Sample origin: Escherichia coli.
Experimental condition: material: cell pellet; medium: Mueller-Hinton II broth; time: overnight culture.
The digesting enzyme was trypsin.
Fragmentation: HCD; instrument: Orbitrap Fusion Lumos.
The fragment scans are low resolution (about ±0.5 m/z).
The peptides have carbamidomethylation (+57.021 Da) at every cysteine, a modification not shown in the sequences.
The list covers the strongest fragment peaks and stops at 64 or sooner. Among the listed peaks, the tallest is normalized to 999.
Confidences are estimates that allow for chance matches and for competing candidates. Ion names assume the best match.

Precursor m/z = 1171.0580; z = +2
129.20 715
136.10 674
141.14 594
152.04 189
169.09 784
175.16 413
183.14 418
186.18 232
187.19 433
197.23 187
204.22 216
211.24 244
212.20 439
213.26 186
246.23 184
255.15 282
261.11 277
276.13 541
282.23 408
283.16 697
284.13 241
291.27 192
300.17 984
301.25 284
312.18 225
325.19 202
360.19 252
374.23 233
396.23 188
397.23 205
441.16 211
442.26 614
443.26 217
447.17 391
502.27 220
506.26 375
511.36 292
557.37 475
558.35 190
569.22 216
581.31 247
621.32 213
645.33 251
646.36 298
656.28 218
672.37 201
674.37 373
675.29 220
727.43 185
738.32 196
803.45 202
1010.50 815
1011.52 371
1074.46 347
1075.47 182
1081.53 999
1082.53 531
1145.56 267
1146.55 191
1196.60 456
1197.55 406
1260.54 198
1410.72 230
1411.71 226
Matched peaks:
imm. Y	136.10
b2-H2O	169.09
y1	175.16
b2	187.19
y2	246.23
b3-H2O	282.23
b3	300.17
b4	447.17
y4	506.26
b5-H2O	557.37
y5	621.32
b6	738.32
b14^2	803.45
y9	1074.46
y9 isotope	1075.47
b9	1081.53
b9 isotope	1082.53
y10	1145.56
y10 isotope	1146.55
b10	1196.60
b10 isotope	1197.55
y11	1260.54
Leading candidate: DALM[+15.9949]KYETIDAPQIDDLM[+15.9949]AR
Certainty: 0.99
Formula: C99H161N25O36S2
Precursor error: +1.6 ppm
Explained intensity: 42%
Cleavages seen: 12 of 19
Protein's organism: Escherichia coli
Observed mass: 2340.101 Da